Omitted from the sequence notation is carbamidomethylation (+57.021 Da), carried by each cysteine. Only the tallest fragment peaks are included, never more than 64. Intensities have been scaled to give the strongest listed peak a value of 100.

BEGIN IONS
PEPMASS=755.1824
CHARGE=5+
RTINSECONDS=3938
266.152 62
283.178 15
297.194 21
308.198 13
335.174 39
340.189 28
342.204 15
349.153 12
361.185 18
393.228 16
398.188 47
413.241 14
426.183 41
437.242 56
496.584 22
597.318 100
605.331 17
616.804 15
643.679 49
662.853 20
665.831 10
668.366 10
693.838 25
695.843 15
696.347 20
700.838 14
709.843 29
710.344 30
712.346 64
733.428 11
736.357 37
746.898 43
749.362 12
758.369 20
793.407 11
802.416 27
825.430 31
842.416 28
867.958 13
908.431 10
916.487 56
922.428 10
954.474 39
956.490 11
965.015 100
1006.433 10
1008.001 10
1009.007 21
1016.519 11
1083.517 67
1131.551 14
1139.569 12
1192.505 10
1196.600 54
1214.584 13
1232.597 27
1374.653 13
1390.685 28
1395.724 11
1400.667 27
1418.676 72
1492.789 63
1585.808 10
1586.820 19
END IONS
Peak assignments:
266.152  internal-PPA
297.194  internal-PAK
308.198  internal-PPL
340.189  internal-PLE
342.204  b(3)
393.228  y(3)
413.241  b(4)
426.183  internal-PPAC
437.242  internal-PPLE
597.318  y(5)
605.331  internal-PPLEPA
616.804  b(11)^2
643.679  y(17)^3
662.853  y(11)^2
668.366  internal-PAKLEE
700.838  b(12)-18^2
709.843  b(12)^2
710.344  b(12)^2 M+1
712.346  y(6)
746.898  y(13)^2
749.362  b(13)-18^2
758.369  b(13)^2
802.416  y(14)-18^2
825.430  y(7)
842.416  b(15)^2
867.958  y(15)^2
916.487  y(16)^2
922.428  b(16)^2
954.474  y(8)
965.015  y(17)^2
1016.519  b(9)
1083.517  y(9)
1131.551  b(10)
1196.600  y(10)
1214.584  b(11)-18
1232.597  b(11)
1390.685  a(12)
1395.724  y(12)
1400.667  b(12)-18
1418.676  b(12)
1492.789  y(13)
Interpretation: LIDALESHHDTWPPACPPLEPAKLEEIDGFFAR [99%]
Chemical formula: C172H255N43O51S
Calculated mass: 3770.8403 Da
Precursor error: +9.4 ppm
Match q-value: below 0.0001
Protein match: Sulfhydryl oxidase 1 (QSOX1, O00391)
Species: Homo sapiens
Measured neutral mass: 3770.876 Da
Order not shown by the fragments: L1-D3, L5-H9, P14-A15, L19-E20, G29-F30, F31-R33

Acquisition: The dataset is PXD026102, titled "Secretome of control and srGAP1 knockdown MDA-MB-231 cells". Taxonomy: Homo sapiens. Sample details: strain: MDA-MB-231; material: conditioned medium (secretome); health: breast cancer; time: 48 h conditioning. Cleaved with trypsin. Data acquired on Q Exactive HF.